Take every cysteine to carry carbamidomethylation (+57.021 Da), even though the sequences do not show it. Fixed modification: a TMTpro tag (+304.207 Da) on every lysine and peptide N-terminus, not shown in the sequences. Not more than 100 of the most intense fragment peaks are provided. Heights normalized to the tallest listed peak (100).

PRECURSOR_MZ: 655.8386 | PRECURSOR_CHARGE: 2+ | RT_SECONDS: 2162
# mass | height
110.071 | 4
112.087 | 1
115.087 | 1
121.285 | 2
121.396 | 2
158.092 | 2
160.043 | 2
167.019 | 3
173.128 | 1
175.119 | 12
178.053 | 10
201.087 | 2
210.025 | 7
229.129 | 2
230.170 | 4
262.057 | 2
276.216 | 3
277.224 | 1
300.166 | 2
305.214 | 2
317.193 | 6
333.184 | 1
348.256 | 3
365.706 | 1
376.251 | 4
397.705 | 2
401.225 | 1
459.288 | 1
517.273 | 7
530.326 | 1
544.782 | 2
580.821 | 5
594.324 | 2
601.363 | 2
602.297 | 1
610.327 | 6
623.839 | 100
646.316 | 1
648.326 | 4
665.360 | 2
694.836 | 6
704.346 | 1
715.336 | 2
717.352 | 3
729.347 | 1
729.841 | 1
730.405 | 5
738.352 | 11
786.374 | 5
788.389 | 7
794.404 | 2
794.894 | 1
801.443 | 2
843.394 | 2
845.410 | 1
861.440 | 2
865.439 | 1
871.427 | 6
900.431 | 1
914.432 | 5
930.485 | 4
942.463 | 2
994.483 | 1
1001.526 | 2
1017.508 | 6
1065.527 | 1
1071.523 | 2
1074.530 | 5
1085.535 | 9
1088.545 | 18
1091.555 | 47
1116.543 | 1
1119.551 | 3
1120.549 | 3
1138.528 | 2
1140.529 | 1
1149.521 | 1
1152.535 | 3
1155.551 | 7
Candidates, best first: {"AM(+15.99)AAEAEAAR": "very high"}
Molecular formula: C47[13C]7H92N14[15N]2O19S
Theoretical neutral mass: 1309.6621 Da
Error: +0.4 ppm
Matched intensity: 46%
Cleavages seen: 9 of 9
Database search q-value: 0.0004
Fragment matches:
immonium R-NH3 112.087
y1-NH3 158.092
y1 175.119
y2-NH3 229.129
y3-NH3 300.166
tag ion 305.214
y3 317.193
a1 348.256
b1 376.251
b2-CH4SO 459.288
y5 517.273
b3-CH4SO 530.326
b3 594.324
b4-CH4SO 601.363
precursor-CH4SO^2 623.839
y6 646.316
b4 665.360
y7 717.352
b5-CH4SO 730.405
y8 788.389
b5 794.404
b6-CH4SO 801.443
b6 865.439
y9-CH4SO 871.427
b7-CH4SO 930.485
b7 994.483
b8-CH4SO 1001.526
b8 1065.527

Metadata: Organisms in this study: Acyrthosiphon pisum and Mus musculus. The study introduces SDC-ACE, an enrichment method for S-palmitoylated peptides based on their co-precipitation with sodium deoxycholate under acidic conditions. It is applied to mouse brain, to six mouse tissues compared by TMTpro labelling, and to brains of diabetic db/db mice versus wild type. The sample: material: tissue membrane protein fraction (pooled TMT mix of six tissues); tmt channels: kidney, heart, brain, liver, brown adipose tissue, white adipose tissue (2 replicates each), tissue mixture; extract: SDC-ACE enriched de-palmitoylated peptides; method: TMTpro labelling, high pH RP fractionation, Orbitrap Exploris 480, HCD; fraction: high pH fraction 04. The digesting enzyme was trypsin. Peptides were fragmented with HCD.